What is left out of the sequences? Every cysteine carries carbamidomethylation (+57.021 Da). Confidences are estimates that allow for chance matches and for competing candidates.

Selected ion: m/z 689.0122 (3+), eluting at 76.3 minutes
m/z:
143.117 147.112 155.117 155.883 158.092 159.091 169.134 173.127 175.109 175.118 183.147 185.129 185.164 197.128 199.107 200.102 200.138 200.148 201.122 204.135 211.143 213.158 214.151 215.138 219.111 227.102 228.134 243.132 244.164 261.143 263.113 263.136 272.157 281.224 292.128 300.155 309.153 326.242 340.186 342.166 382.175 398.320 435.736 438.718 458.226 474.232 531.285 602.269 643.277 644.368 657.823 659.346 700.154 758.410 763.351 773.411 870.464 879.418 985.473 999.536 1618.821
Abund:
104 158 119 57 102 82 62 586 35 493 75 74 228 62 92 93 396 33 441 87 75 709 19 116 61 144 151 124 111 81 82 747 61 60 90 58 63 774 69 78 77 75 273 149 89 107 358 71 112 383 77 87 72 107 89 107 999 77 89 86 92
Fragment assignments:
158.092 y1-NH3+
173.127 a2+
175.118 y1+
201.122 b2+
244.164 a3+
272.157 b3+
300.155 int. GEL
340.186 int. PEL
435.736 y7++
458.226 b5+
531.285 y4+
644.368 y5+
657.823 y11-NH3++
773.411 y6+
870.464 y7+
Proposed sequence: SLAGELYQAFDPELVQER [very likely]
Monoisotopic mass: 2064.0164 Da; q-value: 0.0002; Source protein: Maltose/galactoside acetyltransferase domain-containing protein (PTTT1_LOCUS39957, A0A8J9T2P7); Organism: Phaeodactylum tricornutum; Observed mass: 2064.015 Da; Order not fixed by the main ion series: S1-L2, G4-E5, L6-D11, V15-E17

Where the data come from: Source species: Phaeodactylum tricornutum. Sample conditions: material: cells. Proteins were subjected to digestion with trypsin. For these measurements the instrument was Q Exactive Plus.